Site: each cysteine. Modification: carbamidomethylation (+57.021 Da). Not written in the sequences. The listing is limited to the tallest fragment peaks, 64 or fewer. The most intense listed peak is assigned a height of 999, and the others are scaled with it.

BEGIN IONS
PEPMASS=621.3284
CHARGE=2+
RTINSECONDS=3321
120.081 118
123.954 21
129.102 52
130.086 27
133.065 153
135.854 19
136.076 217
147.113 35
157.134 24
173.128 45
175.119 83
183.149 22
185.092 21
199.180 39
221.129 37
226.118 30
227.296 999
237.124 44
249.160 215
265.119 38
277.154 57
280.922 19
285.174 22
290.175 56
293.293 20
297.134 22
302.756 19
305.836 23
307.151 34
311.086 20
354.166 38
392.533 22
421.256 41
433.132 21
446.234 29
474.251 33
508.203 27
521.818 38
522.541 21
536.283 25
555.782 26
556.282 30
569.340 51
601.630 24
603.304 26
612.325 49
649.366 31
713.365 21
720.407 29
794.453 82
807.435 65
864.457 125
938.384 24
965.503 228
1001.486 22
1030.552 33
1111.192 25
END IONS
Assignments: 175.119 -> y1, 421.256 -> y3, 536.283 -> y4, 649.366 -> y5, 720.407 -> y6, 807.435 -> y7, 864.457 -> y8, 965.503 -> y9, 277.154 -> b2, 474.251 -> y9-18^2, 555.782 -> y10-18^2, 249.160 -> a2, 612.325 -> p-18^2, 120.081 -> immonium F, 136.076 -> immonium Y, 556.282 -> y10-18^2 13C
ID: LYTGSALDFVR 99%
Molecular formula: C57H88N14O17; Theoretical neutral mass: 1240.6452 Da; Precursor mass error: -2.4 ppm; Backbone bonds with an ion: 8 of 10; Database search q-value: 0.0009; Cleavage: one end was not made by the enzyme; Stretches of unproven order: L1-Y2, F9-V10

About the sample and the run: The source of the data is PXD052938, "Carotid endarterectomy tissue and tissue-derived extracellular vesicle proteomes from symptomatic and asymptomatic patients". In terms of species, the sample is from Homo sapiens. The sample was digested using trypsin. Instrument: Orbitrap Exploris 480, HCD.